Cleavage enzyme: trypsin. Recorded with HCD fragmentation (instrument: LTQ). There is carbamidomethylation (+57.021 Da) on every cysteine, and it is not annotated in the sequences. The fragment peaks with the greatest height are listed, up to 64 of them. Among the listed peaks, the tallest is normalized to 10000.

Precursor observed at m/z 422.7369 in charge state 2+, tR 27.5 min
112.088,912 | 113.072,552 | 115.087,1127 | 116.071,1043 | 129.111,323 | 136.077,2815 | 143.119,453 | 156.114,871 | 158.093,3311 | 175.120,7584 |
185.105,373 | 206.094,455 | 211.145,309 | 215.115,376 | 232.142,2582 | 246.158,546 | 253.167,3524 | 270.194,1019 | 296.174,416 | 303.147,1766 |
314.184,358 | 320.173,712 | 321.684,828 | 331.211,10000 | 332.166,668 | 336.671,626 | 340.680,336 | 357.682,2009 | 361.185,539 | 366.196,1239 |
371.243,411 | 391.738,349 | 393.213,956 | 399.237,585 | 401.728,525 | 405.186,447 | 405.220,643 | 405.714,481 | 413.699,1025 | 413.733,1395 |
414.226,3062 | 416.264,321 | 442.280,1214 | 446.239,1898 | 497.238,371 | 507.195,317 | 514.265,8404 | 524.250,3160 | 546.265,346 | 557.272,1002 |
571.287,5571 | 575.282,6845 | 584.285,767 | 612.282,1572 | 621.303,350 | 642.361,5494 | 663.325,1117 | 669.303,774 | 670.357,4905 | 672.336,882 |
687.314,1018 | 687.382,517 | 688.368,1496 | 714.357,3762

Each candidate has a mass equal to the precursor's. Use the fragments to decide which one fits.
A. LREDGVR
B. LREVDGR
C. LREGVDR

A fits best. b and y ions that find a matching peak: 10 for A, 8 for B and 7 for C.

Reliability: high
Peak assignments: 112.088 [imm. R-NH3], 158.093 [y1-NH3], 175.120 [y1], 253.167 [b2-NH3], 270.194 [b2], 314.184 [y3-NH3], 331.211 [y3], 357.682 [y6-NH3(2+)], 366.196 [y6(2+)], 371.243 [a3], 399.237 [b3], 413.733 [prec-H2O(2+)], 414.226 [prec-NH3(2+)], 446.239 [y4], 497.238 [b4-NH3], 514.265 [b4], 557.272 [y5-H2O], 571.287 [b5], 575.282 [y5], 642.361 [a6], 670.357 [b6], 714.357 [y6-NH3]